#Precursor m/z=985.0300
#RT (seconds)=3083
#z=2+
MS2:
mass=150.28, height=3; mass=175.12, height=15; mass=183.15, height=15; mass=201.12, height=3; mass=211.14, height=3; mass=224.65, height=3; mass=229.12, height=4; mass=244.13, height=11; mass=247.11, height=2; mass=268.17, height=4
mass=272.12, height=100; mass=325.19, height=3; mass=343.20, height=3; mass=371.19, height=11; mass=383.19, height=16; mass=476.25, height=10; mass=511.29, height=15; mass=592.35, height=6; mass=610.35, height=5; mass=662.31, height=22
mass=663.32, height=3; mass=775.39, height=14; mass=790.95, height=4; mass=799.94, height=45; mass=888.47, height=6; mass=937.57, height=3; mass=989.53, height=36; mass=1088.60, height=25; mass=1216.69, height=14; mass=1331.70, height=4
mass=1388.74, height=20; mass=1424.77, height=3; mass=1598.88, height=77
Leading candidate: [Carbamyl]-DLVPLGDKVTILGETAER [99%]
Molecular formula: C85H145N23O30 | Calculated mass: 1968.0528 Da | Error: -3.7 ppm | Share of listed intensity explained: 93% | Bond coverage: 12 of 17 | Taxon: Homo sapiens | Measured neutral mass: 1968.045 Da
Marked peaks:
175.12,y1
476.25,y4
662.31,y6
775.39,y7
888.47,y8
989.53,y9
1088.60,y10
1216.69,y11
1331.70,y12
1388.74,y13
1598.88,y15
799.94,y15^2
272.12,b2
371.19,b3
244.13,a2
343.20,a3
183.15,int. PL-CO
201.12,int. VT
211.14,int. PL
268.17,int. PLG
383.19,int. PLGD
511.29,int. PLGDK
610.35,int. PLGDKV

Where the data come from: The sample comes from Homo sapiens. Digestion of the proteins employed trypsin. Fragmented using HCD.